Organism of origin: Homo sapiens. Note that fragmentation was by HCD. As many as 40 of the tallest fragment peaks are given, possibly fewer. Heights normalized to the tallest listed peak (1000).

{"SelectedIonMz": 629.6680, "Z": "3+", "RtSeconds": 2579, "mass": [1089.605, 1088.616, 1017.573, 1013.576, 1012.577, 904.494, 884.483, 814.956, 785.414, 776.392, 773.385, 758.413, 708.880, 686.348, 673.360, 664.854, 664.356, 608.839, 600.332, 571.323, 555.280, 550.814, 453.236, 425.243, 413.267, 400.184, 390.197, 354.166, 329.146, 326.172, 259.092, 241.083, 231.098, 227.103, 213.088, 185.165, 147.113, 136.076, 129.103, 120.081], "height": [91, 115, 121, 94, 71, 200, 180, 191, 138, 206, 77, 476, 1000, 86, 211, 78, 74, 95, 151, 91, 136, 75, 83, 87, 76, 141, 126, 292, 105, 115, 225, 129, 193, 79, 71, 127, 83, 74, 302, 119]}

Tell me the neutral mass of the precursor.
A neutral mass of 1885.982 Da follows from (m/z − 1.00728) × 3.

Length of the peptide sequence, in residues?
Residue count: 16.

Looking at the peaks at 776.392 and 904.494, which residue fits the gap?
Difference 128.102, in line with lysine (K) (residue mass 128.095).

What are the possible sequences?
EELVAEQAIKHLKQ(deam)YS - 99%

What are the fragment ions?
m/z 136.076: imm. Y
m/z 231.098: a2
m/z 241.083: b2-H2O
m/z 259.092: b2
m/z 329.146: internal AEQ
m/z 354.166: b3-H2O
m/z 400.184: internal AEQA
m/z 453.236: b4-H2O
m/z 608.839: y10^2+
m/z 664.356: y11-H2O^2+
m/z 664.854: y11-H2O^2+ isotope
m/z 673.360: y11^2+
m/z 708.880: y12^2+
m/z 758.413: y13^2+
m/z 776.392: y6
m/z 814.956: y14^2+
m/z 904.494: y7
m/z 1017.573: y8
m/z 1088.616: y9

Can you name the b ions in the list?
b2.

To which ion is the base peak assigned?
Ion y12^2+ is the peak at m/z 708.880: the last 12 residues (AEQAIKHLKQYS), charge 2+.

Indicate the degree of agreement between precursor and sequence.
The calculated value is m/z 629.6668, and the resulting error is +1.9 ppm.

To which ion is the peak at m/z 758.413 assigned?
m/z: 758.413 | Ion: y13^2+ | Description: the last 13 residues (VAEQAIKHLKQYS), charge 2+